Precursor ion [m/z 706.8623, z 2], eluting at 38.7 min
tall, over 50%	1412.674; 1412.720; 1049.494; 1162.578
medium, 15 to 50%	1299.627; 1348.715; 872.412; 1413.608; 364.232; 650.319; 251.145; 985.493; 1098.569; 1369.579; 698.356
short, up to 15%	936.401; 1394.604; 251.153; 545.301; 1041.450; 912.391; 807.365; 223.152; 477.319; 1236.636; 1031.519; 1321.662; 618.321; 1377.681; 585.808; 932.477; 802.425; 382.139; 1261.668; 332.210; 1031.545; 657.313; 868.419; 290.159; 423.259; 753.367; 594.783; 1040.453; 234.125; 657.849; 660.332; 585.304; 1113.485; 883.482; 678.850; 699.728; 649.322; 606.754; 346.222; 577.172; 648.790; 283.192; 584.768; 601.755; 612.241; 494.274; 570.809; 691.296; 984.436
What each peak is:
y4: 545.30
y5 +D: 660.33
y6 +M[Oxidation]: 807.37
y7 +E: 936.40
y8 +L: 1049.49
y9 +I: 1162.58
y10 +H: 1299.63
y10++: 650.32
b2 +LH: 251.15
b3 +I: 364.23
b4 +L: 477.32
b7 +EM[Oxidation]D: 868.42
y7-CH4SO: 872.41
y8-CH4SO: 985.49
y9-CH4SO: 1098.57
y10-CH4SO++: 618.32
b3-H2O: 346.22
b8-CH4SO: 932.48
a2: 223.15
prec-NH3++: 698.36
prec: 1412.72
Interpretation: LHILEM[Oxidation]DQEIR
Assignment confidence: secure, 99%
Calculated monoisotopic mass: 1411.7130 Da
Error: -2.1 ppm
Share of listed intensity explained: 55%
Cleavages seen: 7 of 10
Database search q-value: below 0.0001
Observed mass: 1411.710 Da
Order not shown by the fragments: Q8-R11

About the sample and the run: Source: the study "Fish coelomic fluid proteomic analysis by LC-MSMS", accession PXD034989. Digestion: trypsin. Spectra were acquired on timsTOF Pro.